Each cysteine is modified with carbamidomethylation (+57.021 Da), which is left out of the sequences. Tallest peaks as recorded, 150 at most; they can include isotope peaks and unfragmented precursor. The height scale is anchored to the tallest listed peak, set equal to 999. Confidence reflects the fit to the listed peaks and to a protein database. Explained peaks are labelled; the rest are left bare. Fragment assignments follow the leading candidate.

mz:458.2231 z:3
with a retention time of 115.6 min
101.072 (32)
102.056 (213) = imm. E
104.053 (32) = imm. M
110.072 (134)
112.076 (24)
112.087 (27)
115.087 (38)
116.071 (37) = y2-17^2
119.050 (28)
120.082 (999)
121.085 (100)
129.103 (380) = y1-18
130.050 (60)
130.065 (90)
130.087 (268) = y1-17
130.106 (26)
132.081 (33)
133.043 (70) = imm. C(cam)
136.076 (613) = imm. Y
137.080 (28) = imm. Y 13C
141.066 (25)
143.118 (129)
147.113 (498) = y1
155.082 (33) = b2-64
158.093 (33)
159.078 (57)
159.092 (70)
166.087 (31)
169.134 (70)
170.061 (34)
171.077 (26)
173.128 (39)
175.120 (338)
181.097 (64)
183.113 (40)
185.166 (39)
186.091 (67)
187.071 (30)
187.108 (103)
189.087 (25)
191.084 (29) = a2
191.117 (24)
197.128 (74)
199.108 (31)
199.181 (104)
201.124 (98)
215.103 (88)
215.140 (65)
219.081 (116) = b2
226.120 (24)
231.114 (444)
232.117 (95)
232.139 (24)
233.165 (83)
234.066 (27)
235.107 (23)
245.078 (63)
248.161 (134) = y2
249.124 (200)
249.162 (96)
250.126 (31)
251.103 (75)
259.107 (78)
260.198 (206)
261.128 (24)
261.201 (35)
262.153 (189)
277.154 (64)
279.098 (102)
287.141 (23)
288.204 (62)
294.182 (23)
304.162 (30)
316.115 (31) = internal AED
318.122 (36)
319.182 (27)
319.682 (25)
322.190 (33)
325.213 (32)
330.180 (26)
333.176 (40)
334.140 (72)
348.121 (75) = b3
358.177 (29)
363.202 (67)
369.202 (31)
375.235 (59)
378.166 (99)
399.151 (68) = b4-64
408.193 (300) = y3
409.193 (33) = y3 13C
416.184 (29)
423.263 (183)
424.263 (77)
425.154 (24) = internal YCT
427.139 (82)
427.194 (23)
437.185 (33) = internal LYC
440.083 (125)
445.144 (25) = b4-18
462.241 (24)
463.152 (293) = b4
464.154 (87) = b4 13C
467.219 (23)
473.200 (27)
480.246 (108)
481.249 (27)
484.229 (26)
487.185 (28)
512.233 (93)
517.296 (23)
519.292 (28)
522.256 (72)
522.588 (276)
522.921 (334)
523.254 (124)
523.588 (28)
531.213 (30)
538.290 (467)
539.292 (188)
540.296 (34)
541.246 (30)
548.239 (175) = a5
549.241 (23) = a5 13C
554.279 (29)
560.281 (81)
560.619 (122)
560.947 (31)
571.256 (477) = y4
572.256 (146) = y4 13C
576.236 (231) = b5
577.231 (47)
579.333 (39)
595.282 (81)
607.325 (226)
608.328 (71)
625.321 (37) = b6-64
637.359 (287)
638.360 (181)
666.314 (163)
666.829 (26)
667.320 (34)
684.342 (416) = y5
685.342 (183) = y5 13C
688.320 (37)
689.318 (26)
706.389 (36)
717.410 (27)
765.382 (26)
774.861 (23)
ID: M[+15.9949]AEDLILYCTK
Posterior probability: 0.99
Formula: C59H97N13O20S2 | Calculated mass: 1371.6414 Da | From protein: Argininosuccinate lyase (ASL, P04424) | Organism: Homo sapiens | Neutral mass: 1371.647 Da

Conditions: The biological source of the sample is Homo sapiens. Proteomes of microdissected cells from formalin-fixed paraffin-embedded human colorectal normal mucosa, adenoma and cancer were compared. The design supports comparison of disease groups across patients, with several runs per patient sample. Experimental condition: material: colorectal tissue, microdissected cells (FFPE); clinical group: adenoma. Peptides were generated by digestion with trypsin. The technique used to fragment the peptides was HCD.